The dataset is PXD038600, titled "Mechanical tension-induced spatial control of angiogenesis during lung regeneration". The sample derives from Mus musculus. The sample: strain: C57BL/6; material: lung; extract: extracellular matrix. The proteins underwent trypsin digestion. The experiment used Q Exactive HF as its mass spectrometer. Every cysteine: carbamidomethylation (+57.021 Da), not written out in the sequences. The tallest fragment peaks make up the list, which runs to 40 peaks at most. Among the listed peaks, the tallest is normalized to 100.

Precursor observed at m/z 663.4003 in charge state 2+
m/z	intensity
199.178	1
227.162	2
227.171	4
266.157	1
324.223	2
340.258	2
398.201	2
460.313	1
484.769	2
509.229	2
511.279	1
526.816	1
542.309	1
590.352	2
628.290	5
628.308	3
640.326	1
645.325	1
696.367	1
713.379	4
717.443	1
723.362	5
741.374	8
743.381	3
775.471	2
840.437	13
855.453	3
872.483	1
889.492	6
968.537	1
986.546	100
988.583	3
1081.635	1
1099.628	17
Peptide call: LLIPDGKETLVK
Posterior probability: 0.99
Elemental formula: C61H108N14O18 | Explained intensity: 71% | Bonds covered: 6 of 11 | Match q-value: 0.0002 | From protein: Advanced glycosylation end product-specific receptor (Ager, Q62151) | Location: 162-173 | Organism: Mus musculus | Observed mass: 1324.786 Da | Order taken from the database: D5-G6, K7-E8, T9-V11
Matched peaks:
  199.178 a2
  227.171 b2
  340.258 b3
  398.201 internal-PDGK
  460.313 y4
  484.769 y9-H2O 2+
  590.352 b11 2+
  628.290 internal-PDGKET
  717.443 y6
  889.492 y8
  968.537 y9-H2O
  986.546 y9
  1081.635 y10-H2O
  1099.628 y10